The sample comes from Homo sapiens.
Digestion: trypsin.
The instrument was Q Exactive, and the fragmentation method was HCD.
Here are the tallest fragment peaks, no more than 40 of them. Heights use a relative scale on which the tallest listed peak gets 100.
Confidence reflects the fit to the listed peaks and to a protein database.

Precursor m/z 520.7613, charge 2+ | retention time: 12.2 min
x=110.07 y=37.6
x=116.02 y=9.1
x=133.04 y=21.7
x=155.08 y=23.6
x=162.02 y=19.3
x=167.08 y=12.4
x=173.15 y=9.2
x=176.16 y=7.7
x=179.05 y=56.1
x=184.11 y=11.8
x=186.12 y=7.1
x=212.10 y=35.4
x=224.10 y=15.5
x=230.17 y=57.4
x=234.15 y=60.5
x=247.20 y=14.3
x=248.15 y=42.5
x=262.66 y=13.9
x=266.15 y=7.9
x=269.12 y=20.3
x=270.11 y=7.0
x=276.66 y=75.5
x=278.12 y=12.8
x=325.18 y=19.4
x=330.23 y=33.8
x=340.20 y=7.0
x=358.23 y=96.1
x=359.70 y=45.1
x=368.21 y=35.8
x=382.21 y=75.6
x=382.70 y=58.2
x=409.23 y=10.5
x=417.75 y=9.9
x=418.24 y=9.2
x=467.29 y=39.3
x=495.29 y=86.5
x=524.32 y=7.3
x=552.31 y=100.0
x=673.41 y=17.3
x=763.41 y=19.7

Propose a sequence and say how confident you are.
1) [TMT6plex]-QHGPNVC[Carbamidomethyl] | 0.99

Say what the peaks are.
ion	m/z
imm(H)	110.07
imm(C(cam))	133.04
int(GP)	155.08
y1	179.05
int(PN-CO)	184.11
int(PN)	212.10
cleaved tag	230.17
int(GPN)	269.12
y2	278.12
b4²⁺	325.18
a1	330.23
b1	358.23
b5²⁺	382.21
a2	467.29
b2	495.29
a3	524.32
b3	552.31
b5	763.41

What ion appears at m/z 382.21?
The signal at m/z 382.21 corresponds to b5²⁺, namely the first 5 residues (QHGPN), charge 2+.

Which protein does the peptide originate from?
Transforming growth factor-beta-induced protein ig-h3 (TGFBI, Q15582), residues 43 to 49.

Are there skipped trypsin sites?
No missed sites.